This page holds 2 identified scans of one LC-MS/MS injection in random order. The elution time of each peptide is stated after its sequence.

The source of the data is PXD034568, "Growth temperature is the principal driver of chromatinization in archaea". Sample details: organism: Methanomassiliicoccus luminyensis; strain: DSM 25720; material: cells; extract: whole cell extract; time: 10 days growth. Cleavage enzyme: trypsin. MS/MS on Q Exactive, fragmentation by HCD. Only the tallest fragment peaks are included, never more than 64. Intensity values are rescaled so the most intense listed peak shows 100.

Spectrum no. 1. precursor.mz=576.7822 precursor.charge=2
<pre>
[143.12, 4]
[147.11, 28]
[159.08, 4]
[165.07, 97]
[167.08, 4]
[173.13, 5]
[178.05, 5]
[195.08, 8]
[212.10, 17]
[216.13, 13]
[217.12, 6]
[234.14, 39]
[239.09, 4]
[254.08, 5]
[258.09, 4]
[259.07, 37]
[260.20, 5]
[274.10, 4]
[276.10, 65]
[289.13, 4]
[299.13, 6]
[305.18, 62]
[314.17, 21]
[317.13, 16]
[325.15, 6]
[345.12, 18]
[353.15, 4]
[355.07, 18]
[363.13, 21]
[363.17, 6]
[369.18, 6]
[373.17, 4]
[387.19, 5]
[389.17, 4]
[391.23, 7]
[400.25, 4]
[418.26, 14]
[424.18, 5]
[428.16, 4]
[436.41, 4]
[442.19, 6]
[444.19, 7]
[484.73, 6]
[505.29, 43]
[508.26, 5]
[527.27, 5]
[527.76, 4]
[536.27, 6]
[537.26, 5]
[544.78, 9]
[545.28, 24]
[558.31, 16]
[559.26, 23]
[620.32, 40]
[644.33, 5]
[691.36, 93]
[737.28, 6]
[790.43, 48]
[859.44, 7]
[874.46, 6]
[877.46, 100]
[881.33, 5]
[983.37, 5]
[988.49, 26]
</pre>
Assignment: M(ox)QSVADSIASK
How sure: 0.99
What each peak is: 147.11 is y1, 234.14 is y2, 305.18 is y3, 418.26 is y4, 505.29 is y5, 620.32 is y6, 691.36 is y7, 790.43 is y8, 877.46 is y9, 276.10 is b2, 363.13 is b3, 216.13 is y2-H2O, 217.12 is y2-NH3, 400.25 is y4-H2O, 859.44 is y9-H2O, 988.49 is y10-NH3, 212.10 is b2-CH4SO, 258.09 is b2-H2O, 259.07 is b2-NH3, 345.12 is b3-H2O, 444.19 is b4-H2O, 544.78 is precursor-CH4SO(2+), 159.08 is int. AS, 274.10 is int. ADS, 387.19 is int. ADSI
Retention time: 51.6 min

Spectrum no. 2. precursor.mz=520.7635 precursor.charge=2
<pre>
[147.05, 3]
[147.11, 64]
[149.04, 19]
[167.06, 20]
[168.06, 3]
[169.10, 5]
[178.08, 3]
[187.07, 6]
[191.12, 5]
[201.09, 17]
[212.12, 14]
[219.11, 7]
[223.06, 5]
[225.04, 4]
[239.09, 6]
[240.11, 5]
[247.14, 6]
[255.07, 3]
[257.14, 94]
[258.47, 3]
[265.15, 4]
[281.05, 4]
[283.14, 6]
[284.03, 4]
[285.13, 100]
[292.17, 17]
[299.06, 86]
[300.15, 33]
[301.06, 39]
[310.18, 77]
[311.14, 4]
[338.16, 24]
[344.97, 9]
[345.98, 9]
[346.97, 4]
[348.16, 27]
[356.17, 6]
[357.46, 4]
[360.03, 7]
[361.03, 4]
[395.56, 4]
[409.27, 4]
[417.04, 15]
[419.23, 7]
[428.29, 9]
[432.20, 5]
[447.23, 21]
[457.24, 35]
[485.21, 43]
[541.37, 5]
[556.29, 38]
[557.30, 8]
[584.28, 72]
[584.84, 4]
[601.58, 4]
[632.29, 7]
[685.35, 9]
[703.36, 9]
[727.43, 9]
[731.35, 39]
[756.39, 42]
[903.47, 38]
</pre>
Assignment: HFAEVFYK
How sure: 0.99
What each peak is: 147.11 is y1, 310.18 is y2, 457.24 is y3, 685.35 is y5, 756.39 is y6, 903.47 is y7, 285.13 is b2, 356.17 is b3, 485.21 is b4, 584.28 is b5, 731.35 is b6, 292.17 is y2-H2O, 338.16 is b3-H2O, 257.14 is a2, 191.12 is int. FA-CO, 201.09 is int. AE, 219.11 is int. FA, 247.14 is int. VF, 283.14 is int. FY-CO, 300.15 is int. AEV, 311.14 is int. FY, 348.16 is int. FAE, 447.23 is int. FAEV
Retention time: 67.6 min